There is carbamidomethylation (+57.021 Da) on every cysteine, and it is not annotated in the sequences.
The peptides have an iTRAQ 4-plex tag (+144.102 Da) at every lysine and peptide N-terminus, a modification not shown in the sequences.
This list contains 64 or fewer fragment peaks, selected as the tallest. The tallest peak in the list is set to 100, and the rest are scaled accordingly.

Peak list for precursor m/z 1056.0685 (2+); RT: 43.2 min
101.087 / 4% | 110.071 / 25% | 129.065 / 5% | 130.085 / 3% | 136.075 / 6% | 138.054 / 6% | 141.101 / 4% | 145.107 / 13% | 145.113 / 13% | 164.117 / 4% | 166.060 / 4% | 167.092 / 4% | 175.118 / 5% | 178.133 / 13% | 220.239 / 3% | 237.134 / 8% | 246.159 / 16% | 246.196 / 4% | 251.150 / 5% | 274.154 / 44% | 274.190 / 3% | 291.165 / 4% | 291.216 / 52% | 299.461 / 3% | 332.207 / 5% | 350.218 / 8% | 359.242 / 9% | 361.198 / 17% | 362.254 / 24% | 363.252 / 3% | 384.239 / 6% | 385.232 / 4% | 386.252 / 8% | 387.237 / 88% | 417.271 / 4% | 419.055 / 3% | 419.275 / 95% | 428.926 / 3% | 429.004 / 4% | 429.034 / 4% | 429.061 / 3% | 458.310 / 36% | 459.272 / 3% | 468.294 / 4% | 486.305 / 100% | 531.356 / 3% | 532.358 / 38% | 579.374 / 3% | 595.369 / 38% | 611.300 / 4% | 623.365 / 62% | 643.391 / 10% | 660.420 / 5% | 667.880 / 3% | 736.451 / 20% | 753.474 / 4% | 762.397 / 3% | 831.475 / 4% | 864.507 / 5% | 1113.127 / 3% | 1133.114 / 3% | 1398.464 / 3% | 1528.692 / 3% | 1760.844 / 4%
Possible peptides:
1) EIVHIQAGQCGNQIGAK: possible
2) EIVHLQAGQCGNQIGAK: possible
Marked peaks under the best match: {"110.071": "imm. H", "129.065": "int. AG", "237.134": "int. VH", "246.159": "a1+", "251.150": "int. HI", "274.154": "b1+", "274.190": "y1-NH3+", "291.216": "y1+", "350.218": "int. IVH", "359.242": "a2+", "362.254": "y2+", "387.237": "b2+", "419.275": "y3+", "458.310": "a3+", "468.294": "b3-H2O+", "486.305": "b3+", "532.358": "y4+", "595.369": "a4+", "623.365": "b4+", "643.391": "y5-NH3+", "660.420": "y5+", "736.451": "b5+", "831.475": "y7+", "864.507": "b6+"}

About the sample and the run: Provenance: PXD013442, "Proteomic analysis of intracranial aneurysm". Sampled organism(s): Homo sapiens. Recorded for this sample: material: brain vessel tissue; groups in itraq mix: control and three intracranial aneurysm subgroups (pooled). Cleavage enzyme: trypsin. Instrument and fragmentation method: LTQ Orbitrap, HCD.